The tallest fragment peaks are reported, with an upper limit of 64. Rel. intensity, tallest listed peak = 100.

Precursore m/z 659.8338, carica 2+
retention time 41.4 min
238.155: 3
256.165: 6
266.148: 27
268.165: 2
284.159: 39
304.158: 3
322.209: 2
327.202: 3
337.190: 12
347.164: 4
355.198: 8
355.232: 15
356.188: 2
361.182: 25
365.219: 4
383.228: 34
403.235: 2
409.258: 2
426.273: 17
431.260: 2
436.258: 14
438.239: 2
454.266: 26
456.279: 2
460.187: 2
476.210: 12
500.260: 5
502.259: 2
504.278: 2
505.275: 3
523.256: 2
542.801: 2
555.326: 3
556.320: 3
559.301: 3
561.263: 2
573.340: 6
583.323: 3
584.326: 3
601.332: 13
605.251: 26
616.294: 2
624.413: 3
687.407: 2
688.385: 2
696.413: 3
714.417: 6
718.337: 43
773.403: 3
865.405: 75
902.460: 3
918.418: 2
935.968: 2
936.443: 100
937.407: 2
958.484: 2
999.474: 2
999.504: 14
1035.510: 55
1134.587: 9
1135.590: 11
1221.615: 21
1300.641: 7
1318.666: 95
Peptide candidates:
1) PSVVAFLEDGER (near certain, 99%)
Mods: none | Molecular formula: C58H91N15O20 | Mass error: -2.6 ppm | Matched intensity: 85% | Bond coverage: 10 of 11 | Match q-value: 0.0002 | Source protein: Chaperone protein DnaK (dnaK, P20442) | Taxon: Caulobacter vibrioides | Neutral mass: 1317.653 Da | Cleavage: one end was not made by the enzyme
Ion assignments: 256.165 [a3], 266.148 [b3-H2O], 284.159 [b3], 304.158 [y2], 355.232 [a4], 361.182 [y3], 365.219 [b4-H2O], 383.228 [b4], 426.273 [a5], 436.258 [b5-H2O], 454.266 [b5], 476.210 [y4], 573.340 [a6], 583.323 [b6-H2O], 601.332 [b6], 605.251 [y5], 696.413 [b7-H2O], 714.417 [b7], 718.337 [y6], 865.405 [y7], 936.443 [y8], 958.484 [b9], 1035.510 [y9], 1134.587 [y10], 1135.590 [y10 iso1], 1221.615 [y11], 1318.666 [precursor]

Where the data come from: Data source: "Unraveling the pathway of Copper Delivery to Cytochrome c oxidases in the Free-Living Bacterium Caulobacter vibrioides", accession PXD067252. The sample is from Caulobacter vibrioides NA1000. Sample conditions: strain: NA1000; material: whole cells. Cleavage enzyme: trypsin. Source instrument: timsTOF Pro.